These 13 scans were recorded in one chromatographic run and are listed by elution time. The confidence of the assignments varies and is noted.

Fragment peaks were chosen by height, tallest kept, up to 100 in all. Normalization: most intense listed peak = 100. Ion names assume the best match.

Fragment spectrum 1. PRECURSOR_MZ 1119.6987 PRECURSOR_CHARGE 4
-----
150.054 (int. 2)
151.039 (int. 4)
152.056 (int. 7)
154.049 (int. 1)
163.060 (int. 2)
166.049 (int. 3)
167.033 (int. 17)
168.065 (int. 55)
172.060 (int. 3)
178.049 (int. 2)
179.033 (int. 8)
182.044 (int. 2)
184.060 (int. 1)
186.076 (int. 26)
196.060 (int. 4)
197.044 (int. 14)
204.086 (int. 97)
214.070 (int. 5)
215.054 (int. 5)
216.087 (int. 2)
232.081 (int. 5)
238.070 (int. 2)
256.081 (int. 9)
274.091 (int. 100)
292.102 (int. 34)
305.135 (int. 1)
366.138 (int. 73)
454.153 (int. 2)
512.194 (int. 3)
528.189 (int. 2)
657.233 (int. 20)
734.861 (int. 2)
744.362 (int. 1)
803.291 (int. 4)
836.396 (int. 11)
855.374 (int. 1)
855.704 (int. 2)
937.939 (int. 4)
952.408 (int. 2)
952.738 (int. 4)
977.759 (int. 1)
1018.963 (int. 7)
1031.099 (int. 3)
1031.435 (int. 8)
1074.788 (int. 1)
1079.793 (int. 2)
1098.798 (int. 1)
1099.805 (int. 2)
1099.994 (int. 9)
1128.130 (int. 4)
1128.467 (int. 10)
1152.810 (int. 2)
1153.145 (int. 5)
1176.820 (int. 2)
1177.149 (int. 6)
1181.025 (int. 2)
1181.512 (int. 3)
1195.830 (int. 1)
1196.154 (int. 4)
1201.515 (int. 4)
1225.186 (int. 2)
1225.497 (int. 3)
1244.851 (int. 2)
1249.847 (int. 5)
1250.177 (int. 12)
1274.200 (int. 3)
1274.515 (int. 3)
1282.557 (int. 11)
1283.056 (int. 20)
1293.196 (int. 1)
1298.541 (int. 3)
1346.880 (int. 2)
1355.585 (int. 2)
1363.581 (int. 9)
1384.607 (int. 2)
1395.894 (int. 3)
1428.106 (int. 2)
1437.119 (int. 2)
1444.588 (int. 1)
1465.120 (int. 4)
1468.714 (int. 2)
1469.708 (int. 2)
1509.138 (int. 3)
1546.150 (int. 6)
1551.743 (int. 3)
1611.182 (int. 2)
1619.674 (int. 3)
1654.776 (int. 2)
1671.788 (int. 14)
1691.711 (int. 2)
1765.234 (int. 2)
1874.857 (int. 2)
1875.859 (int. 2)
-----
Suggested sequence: unidentified
Observed mass: 4474.766 Da

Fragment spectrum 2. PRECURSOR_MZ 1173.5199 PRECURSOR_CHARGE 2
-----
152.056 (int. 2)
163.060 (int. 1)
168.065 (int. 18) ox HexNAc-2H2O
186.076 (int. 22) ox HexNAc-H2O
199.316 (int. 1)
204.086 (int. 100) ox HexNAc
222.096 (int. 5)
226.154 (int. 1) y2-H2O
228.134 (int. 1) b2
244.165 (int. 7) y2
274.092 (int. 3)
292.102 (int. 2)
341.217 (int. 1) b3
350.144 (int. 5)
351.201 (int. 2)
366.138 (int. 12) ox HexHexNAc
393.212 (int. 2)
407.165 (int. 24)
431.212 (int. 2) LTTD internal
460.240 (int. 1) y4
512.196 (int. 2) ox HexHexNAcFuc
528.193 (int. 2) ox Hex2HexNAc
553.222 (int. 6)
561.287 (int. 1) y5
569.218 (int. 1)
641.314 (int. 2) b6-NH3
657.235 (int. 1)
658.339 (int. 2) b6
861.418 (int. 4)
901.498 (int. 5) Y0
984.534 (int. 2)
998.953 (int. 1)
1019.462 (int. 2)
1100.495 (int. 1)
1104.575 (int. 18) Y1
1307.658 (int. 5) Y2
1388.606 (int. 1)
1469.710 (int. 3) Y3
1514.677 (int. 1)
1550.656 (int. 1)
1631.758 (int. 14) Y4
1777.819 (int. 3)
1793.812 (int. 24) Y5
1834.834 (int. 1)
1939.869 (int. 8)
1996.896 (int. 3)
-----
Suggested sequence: LNLTTDPK carrying about 1445 Da of N-glycan of unsettled composition (confidence 0.90)
Observed mass: 2345.025 Da

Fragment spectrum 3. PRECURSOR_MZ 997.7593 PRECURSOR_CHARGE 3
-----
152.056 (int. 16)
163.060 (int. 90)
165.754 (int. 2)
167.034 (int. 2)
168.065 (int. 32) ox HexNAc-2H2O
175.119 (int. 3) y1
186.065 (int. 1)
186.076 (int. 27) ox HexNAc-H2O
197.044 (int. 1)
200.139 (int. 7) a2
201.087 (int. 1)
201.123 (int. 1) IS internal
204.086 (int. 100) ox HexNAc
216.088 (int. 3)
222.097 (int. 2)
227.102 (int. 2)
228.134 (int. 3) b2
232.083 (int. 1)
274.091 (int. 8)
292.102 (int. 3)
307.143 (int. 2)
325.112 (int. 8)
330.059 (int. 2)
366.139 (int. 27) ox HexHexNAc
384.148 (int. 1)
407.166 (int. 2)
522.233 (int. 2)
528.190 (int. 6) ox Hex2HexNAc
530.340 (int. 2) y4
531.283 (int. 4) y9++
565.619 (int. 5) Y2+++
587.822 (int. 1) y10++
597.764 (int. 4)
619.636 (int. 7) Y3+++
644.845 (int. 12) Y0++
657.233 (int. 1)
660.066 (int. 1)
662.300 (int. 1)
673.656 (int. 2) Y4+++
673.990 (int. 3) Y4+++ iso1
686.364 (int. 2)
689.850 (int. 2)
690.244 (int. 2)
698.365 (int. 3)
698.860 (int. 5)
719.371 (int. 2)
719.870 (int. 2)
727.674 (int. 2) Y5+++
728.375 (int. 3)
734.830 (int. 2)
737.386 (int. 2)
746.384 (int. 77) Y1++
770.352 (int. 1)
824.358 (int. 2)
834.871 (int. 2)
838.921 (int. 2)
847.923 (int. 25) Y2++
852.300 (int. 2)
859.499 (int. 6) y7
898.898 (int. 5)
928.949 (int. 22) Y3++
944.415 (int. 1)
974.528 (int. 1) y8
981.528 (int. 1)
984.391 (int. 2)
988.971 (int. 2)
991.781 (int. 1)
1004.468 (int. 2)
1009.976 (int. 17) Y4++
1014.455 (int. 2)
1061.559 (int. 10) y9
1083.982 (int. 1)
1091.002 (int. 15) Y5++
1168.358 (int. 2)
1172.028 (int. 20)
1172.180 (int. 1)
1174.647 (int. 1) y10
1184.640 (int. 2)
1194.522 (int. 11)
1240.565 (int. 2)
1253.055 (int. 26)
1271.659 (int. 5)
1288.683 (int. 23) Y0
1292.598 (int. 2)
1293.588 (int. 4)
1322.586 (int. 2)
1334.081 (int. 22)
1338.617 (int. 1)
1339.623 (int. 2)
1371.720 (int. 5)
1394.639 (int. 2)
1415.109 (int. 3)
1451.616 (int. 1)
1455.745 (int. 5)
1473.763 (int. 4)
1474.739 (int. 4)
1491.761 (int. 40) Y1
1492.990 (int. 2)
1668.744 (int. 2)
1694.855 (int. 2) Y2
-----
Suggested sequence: NISDISENLKR carrying about 1703 Da of N-glycan of unsettled composition (confidence 0.90)
Observed mass: 2990.256 Da

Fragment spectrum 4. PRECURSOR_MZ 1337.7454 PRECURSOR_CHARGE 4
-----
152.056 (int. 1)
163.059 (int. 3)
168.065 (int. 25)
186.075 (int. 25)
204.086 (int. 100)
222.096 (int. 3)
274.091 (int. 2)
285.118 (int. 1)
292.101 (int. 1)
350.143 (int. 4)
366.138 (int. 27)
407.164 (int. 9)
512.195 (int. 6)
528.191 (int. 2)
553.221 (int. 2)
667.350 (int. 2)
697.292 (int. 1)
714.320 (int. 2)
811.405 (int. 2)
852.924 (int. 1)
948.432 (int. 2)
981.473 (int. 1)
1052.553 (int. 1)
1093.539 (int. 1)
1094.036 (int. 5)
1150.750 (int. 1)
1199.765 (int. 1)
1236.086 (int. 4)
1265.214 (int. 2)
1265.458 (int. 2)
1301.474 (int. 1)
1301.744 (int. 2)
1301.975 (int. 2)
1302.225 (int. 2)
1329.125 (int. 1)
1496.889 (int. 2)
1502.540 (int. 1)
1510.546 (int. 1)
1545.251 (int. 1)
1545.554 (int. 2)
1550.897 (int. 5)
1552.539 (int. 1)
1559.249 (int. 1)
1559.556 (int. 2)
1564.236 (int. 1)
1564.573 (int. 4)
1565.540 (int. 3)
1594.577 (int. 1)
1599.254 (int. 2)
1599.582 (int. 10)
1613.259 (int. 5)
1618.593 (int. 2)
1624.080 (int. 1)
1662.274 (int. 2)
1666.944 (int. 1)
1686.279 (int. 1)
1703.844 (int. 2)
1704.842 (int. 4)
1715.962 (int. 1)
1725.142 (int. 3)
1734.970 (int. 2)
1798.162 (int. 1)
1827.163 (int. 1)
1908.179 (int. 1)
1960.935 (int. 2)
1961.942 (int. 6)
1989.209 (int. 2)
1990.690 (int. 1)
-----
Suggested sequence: unassigned
Observed mass: 5346.952 Da

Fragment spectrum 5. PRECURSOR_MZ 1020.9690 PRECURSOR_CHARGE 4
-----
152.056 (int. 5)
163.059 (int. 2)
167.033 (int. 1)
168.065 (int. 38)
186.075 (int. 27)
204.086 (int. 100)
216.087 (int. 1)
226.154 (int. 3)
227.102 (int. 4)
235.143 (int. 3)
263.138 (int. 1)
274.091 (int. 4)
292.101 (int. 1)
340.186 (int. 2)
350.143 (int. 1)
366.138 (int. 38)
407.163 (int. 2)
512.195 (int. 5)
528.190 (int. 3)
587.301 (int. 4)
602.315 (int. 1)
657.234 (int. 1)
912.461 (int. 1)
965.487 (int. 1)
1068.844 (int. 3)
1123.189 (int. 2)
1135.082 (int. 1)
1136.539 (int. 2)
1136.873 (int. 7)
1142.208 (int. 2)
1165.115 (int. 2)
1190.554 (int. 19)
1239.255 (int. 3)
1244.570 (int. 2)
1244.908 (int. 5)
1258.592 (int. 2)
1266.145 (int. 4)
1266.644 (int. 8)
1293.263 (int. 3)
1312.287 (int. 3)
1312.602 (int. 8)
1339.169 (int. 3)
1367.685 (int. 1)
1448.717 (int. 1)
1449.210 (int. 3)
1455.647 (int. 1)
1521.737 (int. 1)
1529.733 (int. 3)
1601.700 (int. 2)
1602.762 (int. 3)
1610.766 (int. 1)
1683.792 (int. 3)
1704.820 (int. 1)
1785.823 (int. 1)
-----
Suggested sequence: no confident match
Observed mass: 4079.847 Da

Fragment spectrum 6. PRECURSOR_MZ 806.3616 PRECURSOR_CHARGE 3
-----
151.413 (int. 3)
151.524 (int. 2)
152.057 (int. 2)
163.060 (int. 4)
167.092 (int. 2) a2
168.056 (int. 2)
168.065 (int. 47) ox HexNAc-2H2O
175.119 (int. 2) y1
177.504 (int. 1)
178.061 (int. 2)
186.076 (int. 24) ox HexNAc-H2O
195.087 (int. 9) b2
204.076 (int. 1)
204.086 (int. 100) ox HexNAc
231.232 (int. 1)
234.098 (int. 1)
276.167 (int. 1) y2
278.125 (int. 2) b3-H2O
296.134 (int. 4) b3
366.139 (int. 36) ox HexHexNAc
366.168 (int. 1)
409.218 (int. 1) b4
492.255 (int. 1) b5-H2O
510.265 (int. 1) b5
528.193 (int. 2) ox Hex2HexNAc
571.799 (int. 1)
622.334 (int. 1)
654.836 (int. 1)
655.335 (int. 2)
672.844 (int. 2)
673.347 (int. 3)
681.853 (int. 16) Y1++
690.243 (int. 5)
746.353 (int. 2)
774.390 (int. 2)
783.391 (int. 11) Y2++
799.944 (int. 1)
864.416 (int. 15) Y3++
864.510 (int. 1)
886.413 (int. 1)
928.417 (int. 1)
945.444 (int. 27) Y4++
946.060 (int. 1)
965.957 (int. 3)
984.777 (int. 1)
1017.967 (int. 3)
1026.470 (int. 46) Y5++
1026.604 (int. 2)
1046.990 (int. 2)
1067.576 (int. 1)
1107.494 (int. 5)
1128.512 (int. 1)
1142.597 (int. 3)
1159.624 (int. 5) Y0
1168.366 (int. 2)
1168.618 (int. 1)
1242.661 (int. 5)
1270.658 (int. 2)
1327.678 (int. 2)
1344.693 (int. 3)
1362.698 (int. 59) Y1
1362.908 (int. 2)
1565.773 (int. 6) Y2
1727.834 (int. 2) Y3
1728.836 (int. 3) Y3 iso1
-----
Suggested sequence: GHTLTLN[+1257.4494]FTR (confidence 0.90)
PTMs: an N-glycan of composition HexNAc3Hex4 on N7
Explained intensity: 83%
Observed mass: 2416.063 Da

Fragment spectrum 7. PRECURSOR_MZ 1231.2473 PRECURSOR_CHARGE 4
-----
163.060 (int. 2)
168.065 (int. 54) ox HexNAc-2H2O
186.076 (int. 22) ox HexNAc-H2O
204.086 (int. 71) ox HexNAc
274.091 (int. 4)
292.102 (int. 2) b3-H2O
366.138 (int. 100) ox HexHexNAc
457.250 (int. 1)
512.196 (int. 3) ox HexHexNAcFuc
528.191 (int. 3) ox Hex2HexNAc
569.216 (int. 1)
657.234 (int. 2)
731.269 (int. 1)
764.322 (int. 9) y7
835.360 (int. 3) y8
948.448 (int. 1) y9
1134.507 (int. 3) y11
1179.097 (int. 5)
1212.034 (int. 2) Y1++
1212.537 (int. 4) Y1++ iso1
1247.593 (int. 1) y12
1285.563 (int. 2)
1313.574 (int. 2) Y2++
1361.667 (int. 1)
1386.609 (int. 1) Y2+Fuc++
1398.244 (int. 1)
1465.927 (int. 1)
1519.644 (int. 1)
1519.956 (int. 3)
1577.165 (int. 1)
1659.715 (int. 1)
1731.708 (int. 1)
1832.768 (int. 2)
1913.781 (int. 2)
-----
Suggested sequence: GDHNDSYALLGELAPC[+57.0215]GSTDK with an N-glycan of about 2702 Da, composition not settled (confidence 0.90)
Observed mass: 4920.960 Da

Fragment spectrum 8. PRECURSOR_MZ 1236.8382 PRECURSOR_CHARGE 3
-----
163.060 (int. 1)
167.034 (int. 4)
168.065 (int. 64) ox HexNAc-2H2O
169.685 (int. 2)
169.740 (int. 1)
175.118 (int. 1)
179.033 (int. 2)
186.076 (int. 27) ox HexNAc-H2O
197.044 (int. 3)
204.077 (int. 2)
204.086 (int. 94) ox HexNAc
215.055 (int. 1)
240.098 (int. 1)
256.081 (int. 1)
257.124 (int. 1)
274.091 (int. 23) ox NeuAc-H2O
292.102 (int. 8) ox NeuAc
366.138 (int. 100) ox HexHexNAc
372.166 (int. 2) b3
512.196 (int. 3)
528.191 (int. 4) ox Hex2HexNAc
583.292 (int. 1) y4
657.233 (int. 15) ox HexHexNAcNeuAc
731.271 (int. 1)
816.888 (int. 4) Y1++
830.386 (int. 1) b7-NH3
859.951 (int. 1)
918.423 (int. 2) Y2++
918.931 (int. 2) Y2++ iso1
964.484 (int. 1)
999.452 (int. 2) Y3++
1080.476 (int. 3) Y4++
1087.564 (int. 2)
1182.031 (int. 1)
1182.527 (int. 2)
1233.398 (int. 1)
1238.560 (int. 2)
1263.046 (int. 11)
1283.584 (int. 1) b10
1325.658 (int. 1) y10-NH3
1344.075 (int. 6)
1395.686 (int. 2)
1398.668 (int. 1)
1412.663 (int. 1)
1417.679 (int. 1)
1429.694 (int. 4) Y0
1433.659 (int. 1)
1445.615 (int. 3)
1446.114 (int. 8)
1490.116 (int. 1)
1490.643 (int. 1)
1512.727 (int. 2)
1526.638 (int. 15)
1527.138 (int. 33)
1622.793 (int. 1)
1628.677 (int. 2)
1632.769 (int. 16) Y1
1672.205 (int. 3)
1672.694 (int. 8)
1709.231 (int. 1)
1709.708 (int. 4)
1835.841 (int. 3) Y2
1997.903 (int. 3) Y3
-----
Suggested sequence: SFHNFTLC[+57.0215]YIK carrying about 2279 Da of N-glycan of unsettled composition (confidence 0.90)
Observed mass: 3707.493 Da

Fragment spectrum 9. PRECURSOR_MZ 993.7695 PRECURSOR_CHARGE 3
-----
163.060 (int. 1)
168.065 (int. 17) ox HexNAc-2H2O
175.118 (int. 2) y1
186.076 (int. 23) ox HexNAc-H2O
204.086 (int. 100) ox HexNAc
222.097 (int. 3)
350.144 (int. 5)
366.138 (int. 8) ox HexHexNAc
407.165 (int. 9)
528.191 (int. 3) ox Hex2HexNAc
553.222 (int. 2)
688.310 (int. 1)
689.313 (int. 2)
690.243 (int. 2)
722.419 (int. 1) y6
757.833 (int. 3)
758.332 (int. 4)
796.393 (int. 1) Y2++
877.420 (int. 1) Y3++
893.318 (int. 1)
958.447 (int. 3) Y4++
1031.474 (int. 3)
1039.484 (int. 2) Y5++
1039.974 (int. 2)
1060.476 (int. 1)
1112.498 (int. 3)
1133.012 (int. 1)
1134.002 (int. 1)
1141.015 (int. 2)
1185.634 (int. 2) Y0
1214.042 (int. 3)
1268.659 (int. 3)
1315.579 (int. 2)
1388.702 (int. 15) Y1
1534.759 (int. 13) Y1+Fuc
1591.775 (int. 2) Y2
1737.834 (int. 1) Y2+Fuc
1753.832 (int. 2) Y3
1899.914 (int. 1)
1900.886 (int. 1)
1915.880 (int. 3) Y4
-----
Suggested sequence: SYNVTSVLFR with an N-glycan of about 1794 Da, composition not settled (confidence 0.90)
Observed mass: 2978.287 Da

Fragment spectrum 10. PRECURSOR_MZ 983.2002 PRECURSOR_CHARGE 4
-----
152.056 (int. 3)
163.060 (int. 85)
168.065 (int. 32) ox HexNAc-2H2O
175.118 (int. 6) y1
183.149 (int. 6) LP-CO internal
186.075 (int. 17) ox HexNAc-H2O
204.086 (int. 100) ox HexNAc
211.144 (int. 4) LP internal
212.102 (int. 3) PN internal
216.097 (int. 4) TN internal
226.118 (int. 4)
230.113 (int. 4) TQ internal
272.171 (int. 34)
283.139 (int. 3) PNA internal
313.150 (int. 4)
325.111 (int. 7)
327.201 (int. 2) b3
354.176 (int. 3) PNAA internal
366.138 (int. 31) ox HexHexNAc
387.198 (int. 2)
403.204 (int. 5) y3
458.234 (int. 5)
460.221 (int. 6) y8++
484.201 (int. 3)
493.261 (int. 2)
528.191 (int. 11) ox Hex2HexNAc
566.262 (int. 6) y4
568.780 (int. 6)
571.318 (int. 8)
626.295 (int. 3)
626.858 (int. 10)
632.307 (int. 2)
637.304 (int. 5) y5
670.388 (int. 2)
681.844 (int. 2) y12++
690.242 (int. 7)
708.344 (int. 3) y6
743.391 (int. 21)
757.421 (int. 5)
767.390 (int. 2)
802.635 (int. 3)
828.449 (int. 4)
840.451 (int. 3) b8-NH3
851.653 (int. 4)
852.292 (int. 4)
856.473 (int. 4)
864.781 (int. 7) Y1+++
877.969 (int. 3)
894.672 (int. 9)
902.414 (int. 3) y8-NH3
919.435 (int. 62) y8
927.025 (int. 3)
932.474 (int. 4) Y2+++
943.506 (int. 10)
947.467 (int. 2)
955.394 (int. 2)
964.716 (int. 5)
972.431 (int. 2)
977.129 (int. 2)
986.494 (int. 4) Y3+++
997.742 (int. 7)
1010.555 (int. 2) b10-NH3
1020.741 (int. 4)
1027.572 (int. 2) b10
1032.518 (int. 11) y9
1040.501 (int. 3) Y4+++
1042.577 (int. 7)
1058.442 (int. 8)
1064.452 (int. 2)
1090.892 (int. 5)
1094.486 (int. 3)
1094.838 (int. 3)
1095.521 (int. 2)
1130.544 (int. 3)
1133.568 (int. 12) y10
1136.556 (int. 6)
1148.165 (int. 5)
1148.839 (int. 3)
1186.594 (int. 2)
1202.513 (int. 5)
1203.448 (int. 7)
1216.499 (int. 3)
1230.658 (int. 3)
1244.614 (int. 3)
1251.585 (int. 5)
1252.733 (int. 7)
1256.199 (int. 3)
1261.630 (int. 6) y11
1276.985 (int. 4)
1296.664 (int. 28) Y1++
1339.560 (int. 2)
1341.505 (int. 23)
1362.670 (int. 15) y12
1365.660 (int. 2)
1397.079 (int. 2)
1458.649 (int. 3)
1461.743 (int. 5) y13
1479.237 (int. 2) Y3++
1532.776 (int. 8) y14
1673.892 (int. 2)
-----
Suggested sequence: VN[+1540.5285]LTTNTIAVTQTLPNAAYNNR (confidence 0.90)
PTMs: an N-glycan of composition HexNAc2Hex7 on N2
Explained intensity: 52%
Observed mass: 3928.772 Da

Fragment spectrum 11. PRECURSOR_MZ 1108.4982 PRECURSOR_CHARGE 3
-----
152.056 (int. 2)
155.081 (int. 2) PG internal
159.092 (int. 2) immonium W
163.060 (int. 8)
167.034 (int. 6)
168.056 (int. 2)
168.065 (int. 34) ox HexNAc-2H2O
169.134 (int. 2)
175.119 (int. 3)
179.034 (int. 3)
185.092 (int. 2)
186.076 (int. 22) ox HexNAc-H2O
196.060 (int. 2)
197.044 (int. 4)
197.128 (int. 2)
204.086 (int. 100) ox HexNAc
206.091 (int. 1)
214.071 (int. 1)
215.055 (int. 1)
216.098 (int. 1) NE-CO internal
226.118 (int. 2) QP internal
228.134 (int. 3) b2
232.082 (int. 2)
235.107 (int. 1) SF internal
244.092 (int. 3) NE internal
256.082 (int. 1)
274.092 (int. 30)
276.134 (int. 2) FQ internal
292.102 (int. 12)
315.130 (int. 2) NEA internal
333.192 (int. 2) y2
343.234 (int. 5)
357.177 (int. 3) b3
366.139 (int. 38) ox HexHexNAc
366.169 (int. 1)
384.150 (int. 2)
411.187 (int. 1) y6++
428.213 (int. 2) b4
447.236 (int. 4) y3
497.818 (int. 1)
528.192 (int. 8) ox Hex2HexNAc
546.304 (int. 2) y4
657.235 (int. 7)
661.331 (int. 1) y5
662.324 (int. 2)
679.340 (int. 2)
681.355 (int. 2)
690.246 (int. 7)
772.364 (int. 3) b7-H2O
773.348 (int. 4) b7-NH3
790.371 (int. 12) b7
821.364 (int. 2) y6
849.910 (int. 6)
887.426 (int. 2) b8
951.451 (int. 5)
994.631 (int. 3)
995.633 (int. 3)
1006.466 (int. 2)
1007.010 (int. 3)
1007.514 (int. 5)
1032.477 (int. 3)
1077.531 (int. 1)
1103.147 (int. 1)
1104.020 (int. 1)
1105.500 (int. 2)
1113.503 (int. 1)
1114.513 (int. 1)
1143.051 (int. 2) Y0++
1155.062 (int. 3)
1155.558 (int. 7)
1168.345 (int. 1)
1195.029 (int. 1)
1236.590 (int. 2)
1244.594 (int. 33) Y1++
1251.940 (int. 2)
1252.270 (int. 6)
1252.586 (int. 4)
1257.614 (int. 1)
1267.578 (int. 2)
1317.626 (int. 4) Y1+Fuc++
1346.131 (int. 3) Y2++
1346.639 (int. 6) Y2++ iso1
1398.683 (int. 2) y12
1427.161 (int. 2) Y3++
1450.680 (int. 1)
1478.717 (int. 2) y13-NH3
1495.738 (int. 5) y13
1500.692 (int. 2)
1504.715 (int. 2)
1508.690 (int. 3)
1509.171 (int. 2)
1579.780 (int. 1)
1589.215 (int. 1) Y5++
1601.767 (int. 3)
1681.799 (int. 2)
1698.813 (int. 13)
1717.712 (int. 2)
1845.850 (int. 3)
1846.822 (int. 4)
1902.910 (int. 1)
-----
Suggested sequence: LNEASFQPPPGVNIC[+57.0215]DVNWK plus an N-glycan near 1038 Da; its composition is open (confidence 0.90)
Observed mass: 3322.473 Da

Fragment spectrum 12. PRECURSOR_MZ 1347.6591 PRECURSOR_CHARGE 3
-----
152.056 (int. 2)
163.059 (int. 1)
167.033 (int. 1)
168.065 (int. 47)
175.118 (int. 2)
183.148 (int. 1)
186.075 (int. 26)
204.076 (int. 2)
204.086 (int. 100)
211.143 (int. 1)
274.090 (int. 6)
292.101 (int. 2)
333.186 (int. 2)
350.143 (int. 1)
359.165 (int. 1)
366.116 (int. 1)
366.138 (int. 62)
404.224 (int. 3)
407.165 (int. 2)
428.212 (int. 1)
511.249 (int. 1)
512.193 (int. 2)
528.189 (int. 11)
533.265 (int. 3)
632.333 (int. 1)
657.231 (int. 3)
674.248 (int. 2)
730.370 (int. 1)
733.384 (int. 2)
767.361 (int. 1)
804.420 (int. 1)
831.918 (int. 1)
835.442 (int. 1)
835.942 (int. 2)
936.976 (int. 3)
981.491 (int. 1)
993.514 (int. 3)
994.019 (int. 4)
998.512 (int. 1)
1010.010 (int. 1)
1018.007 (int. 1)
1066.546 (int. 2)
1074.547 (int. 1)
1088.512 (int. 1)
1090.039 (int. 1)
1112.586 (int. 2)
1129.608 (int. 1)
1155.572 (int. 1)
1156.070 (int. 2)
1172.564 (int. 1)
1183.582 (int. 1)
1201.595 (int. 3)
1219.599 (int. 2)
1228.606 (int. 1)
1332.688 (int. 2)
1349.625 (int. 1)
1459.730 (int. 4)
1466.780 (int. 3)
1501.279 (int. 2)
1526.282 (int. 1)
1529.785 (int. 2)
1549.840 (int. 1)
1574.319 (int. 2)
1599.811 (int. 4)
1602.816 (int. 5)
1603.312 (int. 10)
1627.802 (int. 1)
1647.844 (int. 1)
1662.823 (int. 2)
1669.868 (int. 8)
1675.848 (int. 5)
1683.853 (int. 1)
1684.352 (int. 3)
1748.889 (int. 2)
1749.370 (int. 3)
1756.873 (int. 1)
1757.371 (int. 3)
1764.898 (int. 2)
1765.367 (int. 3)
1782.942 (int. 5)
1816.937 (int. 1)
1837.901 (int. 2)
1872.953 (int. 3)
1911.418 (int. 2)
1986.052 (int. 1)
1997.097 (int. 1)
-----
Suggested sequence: no confident match
Observed mass: 4039.955 Da

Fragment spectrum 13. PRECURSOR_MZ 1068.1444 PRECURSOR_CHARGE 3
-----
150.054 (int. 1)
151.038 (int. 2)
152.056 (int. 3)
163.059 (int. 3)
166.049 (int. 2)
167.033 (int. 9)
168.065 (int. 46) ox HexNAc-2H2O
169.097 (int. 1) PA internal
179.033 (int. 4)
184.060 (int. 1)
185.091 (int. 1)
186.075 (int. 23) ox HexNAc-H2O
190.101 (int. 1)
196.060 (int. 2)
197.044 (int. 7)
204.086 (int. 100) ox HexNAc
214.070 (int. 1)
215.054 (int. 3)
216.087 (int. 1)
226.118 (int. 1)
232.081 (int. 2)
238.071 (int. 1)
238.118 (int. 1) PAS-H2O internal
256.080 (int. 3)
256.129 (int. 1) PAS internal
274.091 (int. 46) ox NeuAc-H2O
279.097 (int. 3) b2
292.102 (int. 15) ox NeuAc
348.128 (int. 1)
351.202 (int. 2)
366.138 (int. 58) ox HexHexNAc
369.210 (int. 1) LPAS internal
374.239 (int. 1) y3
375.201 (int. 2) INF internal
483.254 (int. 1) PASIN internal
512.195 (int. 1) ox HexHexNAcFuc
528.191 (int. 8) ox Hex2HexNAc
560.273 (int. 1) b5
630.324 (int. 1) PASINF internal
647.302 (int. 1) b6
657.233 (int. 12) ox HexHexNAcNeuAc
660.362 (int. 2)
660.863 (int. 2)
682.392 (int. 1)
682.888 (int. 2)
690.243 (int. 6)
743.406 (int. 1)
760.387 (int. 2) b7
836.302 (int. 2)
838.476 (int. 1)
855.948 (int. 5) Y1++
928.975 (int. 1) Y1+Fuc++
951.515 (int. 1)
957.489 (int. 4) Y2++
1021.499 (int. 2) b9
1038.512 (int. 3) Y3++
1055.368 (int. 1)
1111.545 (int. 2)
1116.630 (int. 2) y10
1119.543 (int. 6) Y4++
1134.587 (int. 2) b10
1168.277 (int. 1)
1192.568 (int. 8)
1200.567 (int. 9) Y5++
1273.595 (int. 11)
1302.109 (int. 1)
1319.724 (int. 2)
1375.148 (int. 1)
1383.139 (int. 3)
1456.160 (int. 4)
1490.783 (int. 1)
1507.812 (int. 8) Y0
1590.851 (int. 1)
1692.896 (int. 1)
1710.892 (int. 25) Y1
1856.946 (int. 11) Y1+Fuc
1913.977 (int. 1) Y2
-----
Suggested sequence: YDLPASINFILN[+1694.6027]K (confidence 0.90)
PTMs: an N-glycan of composition HexNAc3Hex4Fuc1NeuAc1 on N12
Explained intensity: 79%
Observed mass: 3201.411 Da

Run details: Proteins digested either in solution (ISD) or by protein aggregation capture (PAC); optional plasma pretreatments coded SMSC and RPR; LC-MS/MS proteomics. Protease for the digest: trypsin. These are HCD spectra.